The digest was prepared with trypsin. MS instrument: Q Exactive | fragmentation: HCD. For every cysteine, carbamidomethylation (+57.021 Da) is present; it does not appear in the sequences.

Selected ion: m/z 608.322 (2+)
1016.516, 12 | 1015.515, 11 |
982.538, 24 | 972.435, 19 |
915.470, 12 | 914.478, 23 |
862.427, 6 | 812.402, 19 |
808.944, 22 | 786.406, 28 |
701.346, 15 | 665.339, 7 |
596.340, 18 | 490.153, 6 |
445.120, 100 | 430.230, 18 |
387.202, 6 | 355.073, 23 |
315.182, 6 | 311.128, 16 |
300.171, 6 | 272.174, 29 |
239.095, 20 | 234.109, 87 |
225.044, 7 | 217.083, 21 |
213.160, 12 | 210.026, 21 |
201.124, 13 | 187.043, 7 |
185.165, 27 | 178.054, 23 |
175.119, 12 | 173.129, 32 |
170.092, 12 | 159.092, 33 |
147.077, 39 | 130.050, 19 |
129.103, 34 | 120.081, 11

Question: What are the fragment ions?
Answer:
y(1) 147.077
y(2) 234.109
y(4) 430.230
y(7) 701.346
y(9) 1015.515
b(2) 201.124
b(3) 387.202
b(7) 786.406
b(9) 982.538
y(1)-NH3 130.050
y(2)-NH3 217.083
a(2) 173.129
internal LW-CO 272.174
internal LW 300.171
internal WK 315.182
imm(W) 159.092
y(9) 13C 1016.516

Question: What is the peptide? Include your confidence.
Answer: SLWKPSSPVSQ
Chance of being right: 99%

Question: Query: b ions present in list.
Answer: b2, b3, b7 and b9.

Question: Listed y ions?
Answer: y1, y2, y4, y7 and y9.

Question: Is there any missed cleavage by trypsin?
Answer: No missed cleavages.